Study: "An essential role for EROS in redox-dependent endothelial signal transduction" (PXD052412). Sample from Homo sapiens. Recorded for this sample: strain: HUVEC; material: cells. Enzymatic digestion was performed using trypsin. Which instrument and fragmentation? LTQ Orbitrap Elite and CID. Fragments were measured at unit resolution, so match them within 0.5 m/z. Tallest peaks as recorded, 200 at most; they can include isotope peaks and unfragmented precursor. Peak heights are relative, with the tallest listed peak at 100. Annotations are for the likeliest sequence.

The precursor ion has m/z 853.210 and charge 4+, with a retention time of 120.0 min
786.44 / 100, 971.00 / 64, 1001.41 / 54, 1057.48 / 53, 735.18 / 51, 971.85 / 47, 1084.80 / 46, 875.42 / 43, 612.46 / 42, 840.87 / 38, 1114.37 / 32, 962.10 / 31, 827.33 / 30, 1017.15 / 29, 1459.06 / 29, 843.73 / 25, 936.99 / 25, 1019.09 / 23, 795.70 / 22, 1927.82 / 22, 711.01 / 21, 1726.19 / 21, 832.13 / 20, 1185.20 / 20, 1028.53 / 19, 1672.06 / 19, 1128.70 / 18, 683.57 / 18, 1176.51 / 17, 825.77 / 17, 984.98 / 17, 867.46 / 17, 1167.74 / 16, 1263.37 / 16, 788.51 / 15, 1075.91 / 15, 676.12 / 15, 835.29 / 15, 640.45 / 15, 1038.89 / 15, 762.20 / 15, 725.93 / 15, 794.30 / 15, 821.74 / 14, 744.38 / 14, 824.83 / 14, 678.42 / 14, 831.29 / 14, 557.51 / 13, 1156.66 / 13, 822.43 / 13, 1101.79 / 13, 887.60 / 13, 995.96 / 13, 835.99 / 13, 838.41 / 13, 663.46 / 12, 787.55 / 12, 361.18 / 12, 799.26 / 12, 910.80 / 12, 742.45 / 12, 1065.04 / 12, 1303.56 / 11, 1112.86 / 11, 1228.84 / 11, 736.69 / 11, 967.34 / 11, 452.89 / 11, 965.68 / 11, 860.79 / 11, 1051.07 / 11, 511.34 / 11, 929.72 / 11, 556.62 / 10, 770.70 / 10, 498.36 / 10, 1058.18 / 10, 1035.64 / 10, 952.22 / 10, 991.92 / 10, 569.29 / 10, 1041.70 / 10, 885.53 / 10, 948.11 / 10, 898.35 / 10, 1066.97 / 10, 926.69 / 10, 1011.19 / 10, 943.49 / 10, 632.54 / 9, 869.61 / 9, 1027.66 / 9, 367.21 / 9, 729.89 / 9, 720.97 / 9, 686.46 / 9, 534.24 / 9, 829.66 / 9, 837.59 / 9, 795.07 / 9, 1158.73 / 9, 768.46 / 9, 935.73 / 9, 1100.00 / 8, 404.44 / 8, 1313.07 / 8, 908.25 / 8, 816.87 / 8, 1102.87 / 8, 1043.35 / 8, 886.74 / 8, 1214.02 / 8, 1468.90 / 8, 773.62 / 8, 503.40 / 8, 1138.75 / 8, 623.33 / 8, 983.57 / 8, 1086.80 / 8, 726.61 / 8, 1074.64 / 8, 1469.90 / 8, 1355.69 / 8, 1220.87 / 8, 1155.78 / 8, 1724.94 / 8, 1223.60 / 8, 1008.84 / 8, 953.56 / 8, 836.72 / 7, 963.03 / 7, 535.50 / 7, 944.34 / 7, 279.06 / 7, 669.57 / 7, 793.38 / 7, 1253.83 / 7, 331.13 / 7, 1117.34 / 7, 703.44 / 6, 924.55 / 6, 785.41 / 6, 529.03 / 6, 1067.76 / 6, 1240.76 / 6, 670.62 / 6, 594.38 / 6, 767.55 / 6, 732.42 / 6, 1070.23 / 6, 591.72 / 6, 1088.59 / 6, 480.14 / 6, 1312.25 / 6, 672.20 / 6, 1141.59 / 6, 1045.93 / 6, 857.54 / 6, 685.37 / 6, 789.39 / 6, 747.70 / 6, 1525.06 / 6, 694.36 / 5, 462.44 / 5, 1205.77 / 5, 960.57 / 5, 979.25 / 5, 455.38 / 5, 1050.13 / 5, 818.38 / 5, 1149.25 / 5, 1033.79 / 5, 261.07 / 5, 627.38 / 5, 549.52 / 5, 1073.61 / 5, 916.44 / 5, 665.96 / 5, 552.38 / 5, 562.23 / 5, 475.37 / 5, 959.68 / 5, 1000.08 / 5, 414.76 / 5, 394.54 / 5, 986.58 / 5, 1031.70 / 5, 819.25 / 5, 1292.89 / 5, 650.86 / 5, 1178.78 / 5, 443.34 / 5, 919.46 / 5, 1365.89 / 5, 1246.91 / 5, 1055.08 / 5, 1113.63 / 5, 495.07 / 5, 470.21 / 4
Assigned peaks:
361.18,y3 +LTK
786.44,y7
885.53,y8 +V
986.58,y9 +T
1101.79,y10 +D
1158.73,y11 +G
971.00,y19^2
1027.66,y20^2 +L
1084.80,y21^2 +N
857.54,b9
1041.70,b11 +LA
1128.70,b12 +S
1355.69,b14 +LN
735.18,b15^2 +L
1312.25,b27^2
768.46,y7-H2O
962.10,y19-H2O^2
569.29,b6-H2O
953.56,b10-NH3
787.55,y7 iso1
1102.87,y10 iso1
Best hit: EATTLANGVLASLNLPAAIEDVSGDTVPQSILTK via the M+1 peak
Estimated confidence: leaning
Precursor neutral mass: 3408.811 Da (M+1 peak)